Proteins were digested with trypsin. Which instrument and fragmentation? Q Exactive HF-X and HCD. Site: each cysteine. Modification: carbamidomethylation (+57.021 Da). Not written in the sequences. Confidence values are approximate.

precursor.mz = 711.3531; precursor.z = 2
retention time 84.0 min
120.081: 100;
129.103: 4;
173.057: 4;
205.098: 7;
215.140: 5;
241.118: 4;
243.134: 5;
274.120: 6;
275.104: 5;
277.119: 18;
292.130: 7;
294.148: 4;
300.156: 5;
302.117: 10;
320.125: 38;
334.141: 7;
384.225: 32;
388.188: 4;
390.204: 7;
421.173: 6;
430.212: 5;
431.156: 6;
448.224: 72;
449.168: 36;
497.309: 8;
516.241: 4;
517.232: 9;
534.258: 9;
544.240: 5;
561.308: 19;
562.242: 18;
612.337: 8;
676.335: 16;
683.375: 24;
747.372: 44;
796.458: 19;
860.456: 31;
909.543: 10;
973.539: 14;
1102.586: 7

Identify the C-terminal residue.
The residue is lysine (K).

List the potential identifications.
DGFELIADLPGM[Oxidation]K
How sure: 99%

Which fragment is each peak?
120.08 = imm F, 129.10 = y1-H2O, 173.06 = b2, 205.10 = GF internal, 215.14 = EL-CO internal, 243.13 = EL internal, 277.12 = y2-NH3, 292.13 = a3, 294.15 = y2, 300.16 = IAD internal, 302.12 = b3-H2O, 320.13 = b3, 334.14 = y3-NH3, 384.23 = y4-CH4SO, 390.20 = FEL internal, 421.17 = a4, 430.21 = y4-H2O, 431.16 = b4-H2O, 448.22 = y4, 449.17 = b4, 497.31 = y5-CH4SO, 544.24 = b5-H2O, 561.31 = y5, 612.34 = y6-CH4SO, 676.34 = y6, 683.38 = y7-CH4SO, 747.37 = y7, 796.46 = y8-CH4SO, 860.46 = y8, 909.54 = y9-CH4SO, 973.54 = y9, 1102.59 = y10

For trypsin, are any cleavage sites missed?
There are none.

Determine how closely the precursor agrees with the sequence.
Theoretical m/z = 711.3527, thus error = +0.6 ppm.

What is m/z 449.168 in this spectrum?
What appears at m/z 449.168 is b4, namely the first 4 residues (DGFE), charge 1+.

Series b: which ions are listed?
b2, b3 and b4.